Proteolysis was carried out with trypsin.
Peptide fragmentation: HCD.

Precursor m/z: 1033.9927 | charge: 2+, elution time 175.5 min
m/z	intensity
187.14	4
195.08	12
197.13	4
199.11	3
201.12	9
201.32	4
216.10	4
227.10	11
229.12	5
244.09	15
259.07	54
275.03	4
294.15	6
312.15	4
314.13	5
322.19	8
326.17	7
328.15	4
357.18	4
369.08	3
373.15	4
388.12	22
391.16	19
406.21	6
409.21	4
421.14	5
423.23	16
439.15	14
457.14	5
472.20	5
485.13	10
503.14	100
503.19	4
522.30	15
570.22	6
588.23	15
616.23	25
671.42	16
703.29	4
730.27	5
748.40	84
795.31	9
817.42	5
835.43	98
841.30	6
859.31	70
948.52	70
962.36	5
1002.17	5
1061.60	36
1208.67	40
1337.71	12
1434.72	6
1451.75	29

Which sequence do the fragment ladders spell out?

Charge 2+ and m/z 1033.9927 put the neutral mass of the precursor at 2065.971 Da.

y ladder as read from the C-terminus, with water plus a proton (19.018) as the base:
y2 322.19: +303.17 = tentatively F + R, order unknown
y3 423.23: +101.04 = T
y4 522.30: +99.07 = V
y6 748.40: +226.10 = tentatively E + P, order unknown
y7 835.43: +87.03 = S
y8 948.52: +113.09 = L/I
y9 1061.60: +113.08 = L/I
y10 1208.67: +147.07 = F
y11 1337.71: +129.04 = E
y12 1451.75: +114.04 = N
Mass difference, last y ion to MH+: 615.23 = residues not identified by this step

b ladder (N-terminus first), start = proton (1.007):
b 259.07: +258.06 = residues not identified by this step
b 388.12: +129.05 = E
b 503.14: +115.02 = D
b 616.23: +113.09 = L/I
b 730.27: +114.04 = N
b 859.31: +129.04 = E

Sequence with mass gaps: [gap 258.06]EDLNEFLLS[gap 226.10]VT[gap 303.17]. I and L are not distinguished.

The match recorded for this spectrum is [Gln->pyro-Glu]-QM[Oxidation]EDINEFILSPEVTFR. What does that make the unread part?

[Gln->pyro-Glu]-QM[Oxidation] accounts for the 258.06 gap (calc. 258.067).
PE accounts for the 226.10 gap (calc. 226.095).
FR accounts for the 303.17 gap (calc. 303.170).
Its calculated mass is 2065.967 Da, and the precursor gives 2065.971.

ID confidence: 0.99
Identified fragments: b2-CH4SO at 195.08; PE-CO internal at 199.11; LS internal at 201.12; NE-CO internal at 216.10; PE internal at 227.10; DI internal at 229.12; NE internal at 244.09; b2 at 259.07; SPE internal at 314.13; y2 at 322.19; PEV internal at 326.17; INE internal at 357.18; NEF-H2O internal at 373.15; b3 at 388.12; NEF internal at 391.16; y3-NH3 at 406.21; y3 at 423.23; b4-CH4SO at 439.15; EDIN internal at 472.20; b4-H2O at 485.13; b4 at 503.14; y4 at 522.30; a5 at 588.23; b5 at 616.23; b6 at 730.27; y6 at 748.40; b7-CH4SO at 795.31; y7-H2O at 817.42; y7 at 835.43; b7-H2O at 841.30; b7 at 859.31; y8 at 948.52; y9 at 1061.60; y10 at 1208.67; y11 at 1337.71; y12-NH3 at 1434.72; y12 at 1451.75